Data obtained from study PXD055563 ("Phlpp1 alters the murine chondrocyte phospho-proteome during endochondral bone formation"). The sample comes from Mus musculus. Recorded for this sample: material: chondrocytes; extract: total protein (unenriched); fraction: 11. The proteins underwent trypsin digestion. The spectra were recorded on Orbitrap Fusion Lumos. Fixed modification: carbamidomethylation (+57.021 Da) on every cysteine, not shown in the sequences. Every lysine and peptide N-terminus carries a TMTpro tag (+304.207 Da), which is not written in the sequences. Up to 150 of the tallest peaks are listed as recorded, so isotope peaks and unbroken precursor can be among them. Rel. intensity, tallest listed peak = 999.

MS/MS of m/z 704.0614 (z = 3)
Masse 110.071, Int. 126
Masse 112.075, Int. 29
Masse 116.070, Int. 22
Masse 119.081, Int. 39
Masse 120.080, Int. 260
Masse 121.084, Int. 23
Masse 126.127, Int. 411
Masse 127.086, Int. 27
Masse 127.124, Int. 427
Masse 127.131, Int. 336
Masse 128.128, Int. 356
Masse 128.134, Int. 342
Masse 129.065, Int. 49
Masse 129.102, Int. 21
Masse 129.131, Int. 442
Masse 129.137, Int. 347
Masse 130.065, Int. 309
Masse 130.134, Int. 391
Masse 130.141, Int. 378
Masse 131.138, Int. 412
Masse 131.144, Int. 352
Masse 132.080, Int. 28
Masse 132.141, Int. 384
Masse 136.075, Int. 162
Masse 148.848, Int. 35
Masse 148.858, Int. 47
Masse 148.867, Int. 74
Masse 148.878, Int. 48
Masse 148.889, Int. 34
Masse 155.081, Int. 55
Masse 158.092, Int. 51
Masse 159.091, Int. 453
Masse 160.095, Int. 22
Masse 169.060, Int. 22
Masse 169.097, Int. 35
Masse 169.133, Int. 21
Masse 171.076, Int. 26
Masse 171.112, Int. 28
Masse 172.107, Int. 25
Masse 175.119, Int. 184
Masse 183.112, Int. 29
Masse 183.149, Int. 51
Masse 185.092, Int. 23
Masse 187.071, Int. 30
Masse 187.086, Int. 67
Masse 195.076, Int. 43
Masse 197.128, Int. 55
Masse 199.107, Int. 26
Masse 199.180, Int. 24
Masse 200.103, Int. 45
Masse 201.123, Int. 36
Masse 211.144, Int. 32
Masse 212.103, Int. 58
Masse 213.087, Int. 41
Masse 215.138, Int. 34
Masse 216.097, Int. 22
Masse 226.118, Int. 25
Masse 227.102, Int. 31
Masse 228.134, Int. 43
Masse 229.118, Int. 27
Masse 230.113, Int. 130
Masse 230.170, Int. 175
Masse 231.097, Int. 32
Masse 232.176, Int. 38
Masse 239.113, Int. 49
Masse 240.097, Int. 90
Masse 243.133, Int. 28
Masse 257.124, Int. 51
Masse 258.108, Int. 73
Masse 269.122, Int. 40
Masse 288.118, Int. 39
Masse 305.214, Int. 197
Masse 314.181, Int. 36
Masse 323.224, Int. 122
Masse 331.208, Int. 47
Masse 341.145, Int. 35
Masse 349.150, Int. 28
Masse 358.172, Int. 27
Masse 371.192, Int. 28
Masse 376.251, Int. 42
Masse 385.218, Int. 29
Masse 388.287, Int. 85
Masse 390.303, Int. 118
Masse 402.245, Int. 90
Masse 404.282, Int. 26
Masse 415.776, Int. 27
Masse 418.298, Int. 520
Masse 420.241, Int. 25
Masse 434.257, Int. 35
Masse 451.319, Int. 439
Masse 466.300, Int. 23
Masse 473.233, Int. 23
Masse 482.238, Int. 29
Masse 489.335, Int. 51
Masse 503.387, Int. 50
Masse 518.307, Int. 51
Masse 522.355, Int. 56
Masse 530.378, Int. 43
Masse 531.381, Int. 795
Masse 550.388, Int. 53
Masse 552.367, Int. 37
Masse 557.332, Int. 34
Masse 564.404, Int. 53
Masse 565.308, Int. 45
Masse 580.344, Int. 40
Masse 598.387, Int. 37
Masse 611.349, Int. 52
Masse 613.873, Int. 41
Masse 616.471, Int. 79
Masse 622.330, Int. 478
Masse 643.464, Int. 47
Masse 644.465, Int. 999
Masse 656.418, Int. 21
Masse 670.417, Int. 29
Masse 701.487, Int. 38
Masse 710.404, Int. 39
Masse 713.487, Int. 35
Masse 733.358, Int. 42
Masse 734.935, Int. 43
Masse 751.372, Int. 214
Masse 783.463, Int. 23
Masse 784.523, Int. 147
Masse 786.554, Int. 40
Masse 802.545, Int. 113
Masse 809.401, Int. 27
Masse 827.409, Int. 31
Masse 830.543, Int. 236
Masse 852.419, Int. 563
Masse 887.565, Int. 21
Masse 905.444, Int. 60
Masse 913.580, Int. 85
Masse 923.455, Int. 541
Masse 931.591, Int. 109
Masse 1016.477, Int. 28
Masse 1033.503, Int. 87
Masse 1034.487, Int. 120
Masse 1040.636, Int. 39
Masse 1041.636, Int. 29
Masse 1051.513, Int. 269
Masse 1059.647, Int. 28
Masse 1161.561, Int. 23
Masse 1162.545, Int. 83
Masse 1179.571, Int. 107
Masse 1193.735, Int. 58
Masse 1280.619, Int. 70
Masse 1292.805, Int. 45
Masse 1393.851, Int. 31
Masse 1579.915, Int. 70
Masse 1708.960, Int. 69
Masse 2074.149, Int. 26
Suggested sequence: LLLWTQQATEGYAGVR
Certainty: 99%
PTMs: only the fixed ones
Chemical formula: C90[13C]7H153N23[15N]2O27
Error: +3.8 ppm
Explained intensity: 72%
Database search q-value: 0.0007
Protein: Dystonin (Dst, Q91ZU6)
Location: 157-172
Taxon: Mus musculus
Neutral mass: 2109.162 Da
Peak annotations:
644.465	b(3)
531.381	b(2)
852.419	y(8)
923.455	y(9)
418.298	b(1)
622.330	y(6)
159.091	W immonium
129.131	reporter ion
127.124	reporter ion
131.138	reporter ion
126.127	reporter ion
130.134	reporter ion
132.141	reporter ion
130.141	reporter ion
128.128	reporter ion
131.144	reporter ion
129.137	reporter ion
128.134	reporter ion
127.131	reporter ion
1051.513	y(10)
830.543	b(4)
751.372	y(7)
305.214	tag ion
175.119	y(1)
136.075	Y immonium
230.113	int TQ
1034.487	y(10)-NH3
390.303	a(1)
802.545	a(4)
931.591	b(5)
1179.571	y(11)
402.245	y(4)
1033.503	y(10)-H2O
913.580	b(5)-H2O
1162.545	y(11)-NH3
616.471	a(3)
1280.619	y(12)
905.444	y(9)-H2O
212.103	int TQ-H2O
257.124	int QQ
158.092	y(1)-NH3
503.387	a(2)
129.065	int AG
331.208	y(3)
565.308	y(5)
200.103	int QA
228.134	int AGV
733.358	y(7)-H2O
213.087	int TE-H2O
288.118	int TEG
314.181	y(3)-NH3
231.097	int TE
187.071	int EG
385.218	y(4)-NH3
349.150	int GYAG
1059.647	b(6)
358.172	int TQQ
172.107	int QA-CO
1161.561	y(11)-H2O
169.060	int EG-H2O
160.095	W immonium M+1